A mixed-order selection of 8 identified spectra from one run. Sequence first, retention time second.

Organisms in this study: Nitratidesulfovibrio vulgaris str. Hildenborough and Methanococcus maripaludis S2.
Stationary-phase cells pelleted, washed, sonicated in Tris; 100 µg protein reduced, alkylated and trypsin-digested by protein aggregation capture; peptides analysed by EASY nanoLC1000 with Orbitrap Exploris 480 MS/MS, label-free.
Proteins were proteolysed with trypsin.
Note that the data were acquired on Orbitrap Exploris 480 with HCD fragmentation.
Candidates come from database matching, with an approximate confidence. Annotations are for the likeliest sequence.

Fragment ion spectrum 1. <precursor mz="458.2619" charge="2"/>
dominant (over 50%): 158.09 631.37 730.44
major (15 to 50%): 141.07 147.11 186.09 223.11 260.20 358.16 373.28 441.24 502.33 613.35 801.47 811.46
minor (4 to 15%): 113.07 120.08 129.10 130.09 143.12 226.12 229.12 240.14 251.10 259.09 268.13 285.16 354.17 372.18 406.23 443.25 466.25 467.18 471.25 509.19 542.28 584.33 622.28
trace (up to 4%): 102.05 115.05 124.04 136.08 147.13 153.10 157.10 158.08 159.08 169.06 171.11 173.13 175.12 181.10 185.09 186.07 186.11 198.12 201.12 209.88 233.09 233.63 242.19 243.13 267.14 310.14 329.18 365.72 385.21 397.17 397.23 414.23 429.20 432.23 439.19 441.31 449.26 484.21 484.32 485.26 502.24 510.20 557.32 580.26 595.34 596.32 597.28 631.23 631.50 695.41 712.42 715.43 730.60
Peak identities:
- 147.11: y1
- 260.20: y2
- 373.28: y3
- 502.33: y4
- 631.37: y5
- 730.44: y6
- 365.72: y6^2+
- 801.47: y7
- 186.09: b2
- 285.16: b3
- 129.10: y1-H2O
- 130.09: y1-NH3
- 242.19: y2-H2O
- 484.32: y4-H2O
- 613.35: y5-H2O
- 712.42: y6-H2O
- 169.06: b2-NH3
- 267.14: b3-H2O
- 268.13: b3-NH3
- 397.17: b4-NH3
- 158.09: a2
- 449.26: precursor-H2O^2+
- 143.12: int AV-CO
- 171.11: int AV
- 201.12: int VE-CO
- 229.12: int VE
- 243.13: int EI
- 259.09: int EE
- 354.17: int EEI-H2O
- 358.16: int VEE
- 372.18: int EEI
- 429.20: int AVEE
- 471.25: int VEEI
- 485.26: int EEII
- 102.05: imm(E)
Shortlist:
- NAVEEIIK - 0.99
Elution time: 22.1 minutes

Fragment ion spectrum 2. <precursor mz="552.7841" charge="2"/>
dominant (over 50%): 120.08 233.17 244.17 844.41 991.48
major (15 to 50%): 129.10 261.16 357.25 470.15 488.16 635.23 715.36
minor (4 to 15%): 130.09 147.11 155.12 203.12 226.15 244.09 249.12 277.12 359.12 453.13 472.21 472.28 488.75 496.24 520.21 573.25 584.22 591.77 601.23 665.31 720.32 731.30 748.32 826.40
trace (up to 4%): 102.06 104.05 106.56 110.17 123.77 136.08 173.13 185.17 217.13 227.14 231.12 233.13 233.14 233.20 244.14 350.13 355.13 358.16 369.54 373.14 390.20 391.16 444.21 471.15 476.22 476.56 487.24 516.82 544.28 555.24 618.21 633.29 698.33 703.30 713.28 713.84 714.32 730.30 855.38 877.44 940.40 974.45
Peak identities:
- 147.11: y1
- 244.17: y2
- 357.25: y3
- 472.28: y4
- 715.36: y6
- 844.41: y7
- 991.48: y8
- 496.24: y8^2+
- 261.16: b2
- 390.20: b3
- 633.29: b5
- 748.32: b6
- 129.10: y1-H2O
- 130.09: y1-NH3
- 226.15: y2-H2O
- 227.14: y2-NH3
- 826.40: y7-H2O
- 974.45: y8-NH3
- 487.24: y8-H2O^2+
- 730.30: b6-H2O
- 731.30: b6-NH3
- 233.17: a2
- 720.32: a6
- 244.09: int EN
- 249.12: int FE-CO
- 277.12: int FE
- 355.13: int ENE-H2O
- 358.16: int EDI
- 359.12: int NED
- 373.14: int ENE
- 391.16: int FEN
- 472.21: int NEDI
- 488.16: int ENED
- 520.21: int FENE
- 102.06: imm(E)
- 120.08: imm(F)
Shortlist:
- IFENEDIPK - 0.99
Elution time: 21.2 minutes

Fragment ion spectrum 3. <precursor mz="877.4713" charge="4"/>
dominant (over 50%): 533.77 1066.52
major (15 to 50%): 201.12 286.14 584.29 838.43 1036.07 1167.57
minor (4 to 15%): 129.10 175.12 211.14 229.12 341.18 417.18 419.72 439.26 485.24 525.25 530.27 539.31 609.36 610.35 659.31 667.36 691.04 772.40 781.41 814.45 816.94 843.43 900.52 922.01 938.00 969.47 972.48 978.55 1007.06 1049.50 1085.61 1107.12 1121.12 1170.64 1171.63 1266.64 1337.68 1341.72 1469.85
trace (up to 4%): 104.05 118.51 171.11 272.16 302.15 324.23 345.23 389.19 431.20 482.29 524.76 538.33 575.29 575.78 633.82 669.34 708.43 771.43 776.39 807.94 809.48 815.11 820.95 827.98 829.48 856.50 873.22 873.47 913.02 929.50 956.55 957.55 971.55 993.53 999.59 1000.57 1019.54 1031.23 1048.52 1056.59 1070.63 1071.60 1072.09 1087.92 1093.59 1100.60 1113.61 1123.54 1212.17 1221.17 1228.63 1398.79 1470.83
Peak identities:
- 175.12: y1
- 345.23: y3
- 482.29: y4
- 539.31: y5
- 610.35: y6
- 667.36: y7
- 781.41: y8
- 838.43: y9
- 419.72: y9^2+
- 969.47: y10
- 485.24: y10^2+
- 1066.52: y11
- 533.77: y11^2+
- 1167.57: y12
- 584.29: y12^2+
- 1266.64: y13
- 633.82: y13^2+
- 1337.68: y14
- 669.34: y14^2+
- 776.39: y16^2+
- 938.00: y19^2+
- 1019.54: y20^2+
- 1093.59: y32^3+
- 229.12: b2
- 286.14: b3
- 417.18: b4
- 530.27: b5
- 659.31: b6
- 772.40: b7
- 843.43: b8
- 972.48: b9
- 1228.63: b12
- 1341.72: b13
- 816.94: b15^2+
- 922.01: b17^2+
- 978.55: b18^2+
- 1036.07: b19^2+
- 691.04: b19^3+
- 1085.61: b20^2+
- 1121.12: b21^2+
- 1170.64: b22^2+
- 1221.17: b23^2+
- 814.45: b23^3+
- 1049.50: y11-NH3
- 525.25: y11-NH3^2+
- 575.29: y12-H2O^2+
- 575.78: y12-NH3^2+
- 929.50: y19-NH3^2+
- 807.94: b15-H2O^2+
- 1212.17: b23-H2O^2+
- 201.12: a2
- 389.19: a4
- 873.22: precursor-NH3^4+
- 171.11: int IG
- 211.14: int PL
- 272.16: int AVT
- 302.15: int IGM
- 324.23: int PLI
- 431.20: int GMLE
- 439.26: int PLID
- 538.33: int PLIDV
- 609.36: int PLIDVA
- 104.05: imm(M)
- 873.47: precursor-NH3^4+ isotope
Shortlist:
- DIGMLELAEKAGIKYPLIDVAVTPMGNGAGHAVR - 0.99
Elution time: 42.9 minutes

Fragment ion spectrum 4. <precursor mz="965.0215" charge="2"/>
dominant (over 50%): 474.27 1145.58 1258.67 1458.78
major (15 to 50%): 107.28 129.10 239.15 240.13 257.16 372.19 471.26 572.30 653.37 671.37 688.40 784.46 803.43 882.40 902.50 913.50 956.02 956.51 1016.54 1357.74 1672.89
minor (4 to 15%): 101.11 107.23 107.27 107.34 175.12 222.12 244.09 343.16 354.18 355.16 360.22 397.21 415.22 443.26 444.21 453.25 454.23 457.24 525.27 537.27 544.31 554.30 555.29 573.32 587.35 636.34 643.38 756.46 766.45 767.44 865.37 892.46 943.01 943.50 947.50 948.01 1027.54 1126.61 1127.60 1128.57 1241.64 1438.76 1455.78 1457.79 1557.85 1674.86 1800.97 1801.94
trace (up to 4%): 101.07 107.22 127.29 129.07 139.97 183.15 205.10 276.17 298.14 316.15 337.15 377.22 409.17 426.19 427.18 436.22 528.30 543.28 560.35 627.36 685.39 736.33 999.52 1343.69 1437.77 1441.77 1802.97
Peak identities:
- 175.12: y1
- 276.17: y2
- 377.22: y3
- 474.27: y4
- 587.35: y5
- 688.40: y6
- 803.43: y7
- 902.50: y8
- 1016.54: y9
- 1145.58: y10
- 1258.67: y11
- 1357.74: y12
- 1458.78: y13
- 1557.85: y14
- 1672.89: y15
- 257.16: b2
- 372.19: b3
- 471.26: b4
- 572.30: b5
- 671.37: b6
- 784.46: b7
- 913.50: b8
- 1027.54: b9
- 1126.61: b10
- 1241.64: b11
- 1455.78: b13
- 457.24: y4-NH3
- 892.46: y16-NH3^2+
- 239.15: b2-H2O
- 240.13: b2-NH3
- 354.18: b3-H2O
- 355.16: b3-NH3
- 453.25: b4-H2O
- 454.23: b4-NH3
- 554.30: b5-H2O
- 653.37: b6-H2O
- 766.45: b7-H2O
- 1437.77: b13-H2O
- 1438.76: b13-NH3
- 101.11: a1
- 443.26: a4
- 544.31: a5
- 643.38: a6
- 756.46: a7
- 956.02: precursor-H2O^2+
- 956.51: precursor-NH3^2+
- 244.09: int QD
- 298.14: int DVT-H2O
- 316.15: int DVT
- 343.16: int QDV
- 415.22: int DVTV
- 444.21: int QDVT
- 101.07: imm(Q)
Shortlist:
- KQDVTVIENVDTLPTTR - 0.99
Elution time: 24.8 minutes

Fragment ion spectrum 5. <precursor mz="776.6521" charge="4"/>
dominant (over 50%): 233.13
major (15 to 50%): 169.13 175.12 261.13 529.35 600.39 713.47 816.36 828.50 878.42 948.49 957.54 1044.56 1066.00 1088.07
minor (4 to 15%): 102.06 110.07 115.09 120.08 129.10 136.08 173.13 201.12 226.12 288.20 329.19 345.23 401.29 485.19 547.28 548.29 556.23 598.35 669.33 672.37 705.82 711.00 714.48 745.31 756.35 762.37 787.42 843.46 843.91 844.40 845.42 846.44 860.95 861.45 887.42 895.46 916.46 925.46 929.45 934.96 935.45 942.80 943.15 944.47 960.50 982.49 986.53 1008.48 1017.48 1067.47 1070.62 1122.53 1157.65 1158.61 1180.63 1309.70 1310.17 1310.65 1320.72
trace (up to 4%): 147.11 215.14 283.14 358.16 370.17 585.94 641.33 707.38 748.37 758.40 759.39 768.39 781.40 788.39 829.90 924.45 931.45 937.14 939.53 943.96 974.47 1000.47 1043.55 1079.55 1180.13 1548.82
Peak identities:
- 175.12: y1
- 288.20: y2
- 401.29: y3
- 529.35: y4
- 600.39: y5
- 713.47: y6
- 828.50: y7
- 957.54: y8
- 1070.62: y9
- 1157.65: y10
- 1320.72: y11
- 1548.82: y13
- 960.50: y16^2+
- 1044.56: y18^2+
- 1088.07: y19^2+
- 1180.13: y21^2+
- 948.49: y26^3+
- 261.13: b2
- 745.31: b7
- 816.36: b8
- 929.45: b9
- 1017.48: b19^2+
- 939.53: y8-H2O
- 1079.55: y19-NH3^2+
- 1008.48: b19-H2O^2+
- 233.13: a2
- 173.13: int IS-CO
- 201.12: int IS
- 226.12: int PQ
- 283.14: int PQG
- 358.16: int IED
- 370.17: int PQGS
- 102.06: imm(E)
- 110.07: imm(H)
- 136.08: imm(Y)
- 1180.63: y21^2+ isotope
Shortlist:
- M[Oxidation]IPQGSDAISPAPHHDIYSIEDLAQLIR - 0.90
Elution time: 40.0 minutes

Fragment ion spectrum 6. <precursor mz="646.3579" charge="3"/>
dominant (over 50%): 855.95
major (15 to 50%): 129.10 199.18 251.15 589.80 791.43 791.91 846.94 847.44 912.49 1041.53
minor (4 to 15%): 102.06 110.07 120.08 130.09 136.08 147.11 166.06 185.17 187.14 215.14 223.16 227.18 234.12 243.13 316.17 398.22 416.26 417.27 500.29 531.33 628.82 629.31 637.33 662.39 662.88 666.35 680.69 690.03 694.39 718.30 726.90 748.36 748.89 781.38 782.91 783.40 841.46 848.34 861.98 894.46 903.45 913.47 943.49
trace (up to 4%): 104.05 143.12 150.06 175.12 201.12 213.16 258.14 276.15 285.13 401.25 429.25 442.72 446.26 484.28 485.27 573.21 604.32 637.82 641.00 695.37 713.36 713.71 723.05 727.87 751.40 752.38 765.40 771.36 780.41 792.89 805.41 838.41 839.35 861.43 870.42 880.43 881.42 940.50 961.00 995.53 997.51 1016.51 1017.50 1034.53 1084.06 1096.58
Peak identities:
- 147.11: y1
- 531.33: y4
- 694.39: y5
- 841.46: y6
- 662.39: y10^2+
- 726.90: y11^2+
- 791.43: y12^2+
- 855.95: y13^2+
- 912.49: y14^2+
- 227.18: b2
- 485.27: b4
- 442.72: b7^2+
- 129.10: y1-H2O
- 130.09: y1-NH3
- 782.91: y12-NH3^2+
- 846.94: y13-H2O^2+
- 847.44: y13-NH3^2+
- 695.37: b11-NH3^2+
- 199.18: a2
- 215.14: int IE-CO
- 243.13: int IE
- 102.06: imm(E)
- 120.08: imm(F)
- 136.08: imm(Y)
Shortlist:
- LIEEENRLVFYVERK - 0.99
Likely interfering peptide: LHFLDGYGLEK/2 at m/z 646.34, with b2 251.15, y2 276.15, b3 398.22, y4 446.26, y6 666.35, y7 781.38, y8 894.46, y9 1041.53
Elution time: 28.8 minutes

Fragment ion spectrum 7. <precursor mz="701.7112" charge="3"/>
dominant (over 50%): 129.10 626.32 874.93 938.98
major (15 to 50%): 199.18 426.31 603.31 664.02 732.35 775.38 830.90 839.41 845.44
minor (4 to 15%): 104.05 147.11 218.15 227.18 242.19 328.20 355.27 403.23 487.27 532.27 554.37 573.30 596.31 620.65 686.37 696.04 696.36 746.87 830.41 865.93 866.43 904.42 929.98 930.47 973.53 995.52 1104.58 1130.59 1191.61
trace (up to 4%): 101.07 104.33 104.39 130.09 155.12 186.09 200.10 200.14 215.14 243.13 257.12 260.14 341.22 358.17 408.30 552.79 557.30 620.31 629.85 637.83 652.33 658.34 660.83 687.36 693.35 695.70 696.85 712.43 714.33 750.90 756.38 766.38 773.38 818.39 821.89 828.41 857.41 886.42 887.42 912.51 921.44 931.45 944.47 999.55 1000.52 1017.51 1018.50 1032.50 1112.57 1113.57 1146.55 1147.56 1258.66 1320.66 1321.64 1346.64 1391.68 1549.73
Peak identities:
- 147.11: y1
- 218.15: y2
- 403.23: y4
- 532.27: y5
- 603.31: y6
- 732.35: y7
- 845.44: y8
- 973.53: y9
- 487.27: y9^2+
- 1104.58: y10
- 552.79: y10^2+
- 1191.61: y11
- 596.31: y11^2+
- 1320.66: y12
- 660.83: y12^2+
- 1391.68: y13
- 746.87: y14^2+
- 775.38: y15^2+
- 839.41: y16^2+
- 874.93: y17^2+
- 938.98: y18^2+
- 626.32: y18^3+
- 995.52: y19^2+
- 664.02: y19^3+
- 227.18: b2
- 355.27: b3
- 426.31: b4
- 554.37: b5
- 712.43: b7
- 999.55: b10
- 1130.59: b11
- 629.85: b12^2+
- 750.90: b14^2+
- 129.10: y1-H2O
- 130.09: y1-NH3
- 200.14: y2-H2O
- 328.20: y3-H2O
- 358.17: y7-NH3^2+
- 828.41: y8-NH3
- 766.38: y15-H2O^2+
- 830.41: y16-H2O^2+
- 830.90: y16-NH3^2+
- 865.93: y17-H2O^2+
- 866.43: y17-NH3^2+
- 929.98: y18-H2O^2+
- 930.47: y18-NH3^2+
- 408.30: b4-H2O
- 1112.57: b11-H2O
- 1113.57: b11-NH3
- 199.18: a2
- 695.70: precursor-H2O^3+
- 696.04: precursor-NH3^3+
- 186.09: int QG
- 200.10: int AQ
- 215.14: int IE-CO
- 242.19: int LK
- 243.13: int IE
- 257.12: int AQG
- 260.14: int MK
- 101.07: imm(Q)
- 104.05: imm(M)
Shortlist:
- ILKAQGTAESMKIEAEGQAK - 0.99
Elution time: 16.4 minutes

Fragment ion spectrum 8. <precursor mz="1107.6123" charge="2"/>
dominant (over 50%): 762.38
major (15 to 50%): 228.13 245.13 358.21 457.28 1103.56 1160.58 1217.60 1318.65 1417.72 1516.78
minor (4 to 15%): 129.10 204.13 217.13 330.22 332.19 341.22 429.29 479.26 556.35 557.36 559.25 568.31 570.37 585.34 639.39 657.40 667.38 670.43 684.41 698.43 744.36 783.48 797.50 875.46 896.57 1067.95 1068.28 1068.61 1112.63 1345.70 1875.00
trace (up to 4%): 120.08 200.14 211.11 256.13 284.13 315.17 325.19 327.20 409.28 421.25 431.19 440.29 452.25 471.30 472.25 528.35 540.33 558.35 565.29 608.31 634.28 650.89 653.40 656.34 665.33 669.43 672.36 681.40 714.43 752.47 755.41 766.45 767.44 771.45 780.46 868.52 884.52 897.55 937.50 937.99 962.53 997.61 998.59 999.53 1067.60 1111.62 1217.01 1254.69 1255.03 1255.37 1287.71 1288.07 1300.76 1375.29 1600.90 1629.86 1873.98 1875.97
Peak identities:
- 204.13: y2
- 332.19: y3
- 479.26: y4
- 608.31: y5
- 665.33: y6
- 762.38: y7
- 875.46: y8
- 1103.56: y10
- 1160.58: y11
- 1217.60: y12
- 1318.65: y13
- 1417.72: y14
- 1516.78: y15
- 1629.86: y16
- 1873.98: y18
- 937.50: y18^2+
- 228.13: b2
- 341.22: b3
- 585.34: b5
- 698.43: b6
- 797.50: b7
- 896.57: b8
- 997.61: b9
- 129.10: y1-H2O
- 315.17: y3-NH3
- 744.36: y7-H2O
- 211.11: b2-NH3
- 421.25: b4-NH3
- 568.31: b5-NH3
- 681.40: b6-NH3
- 780.46: b7-NH3
- 200.14: a2
- 670.43: a6
- 217.13: int PF-CO
- 245.13: int PF
- 284.13: int PGE
- 325.19: int NIP
- 358.21: int IPF
- 457.28: int PFIV
- 471.30: int IPFI
- 556.35: int PFIVV
- 559.25: int PGEFQ
- 657.40: int PFIVVT
- 120.08: imm(F)
- 1875.00: y18 isotope
Shortlist:
- LNIPFIVVTGGPMLPGEFQGK - 0.99
Elution time: 48.7 minutes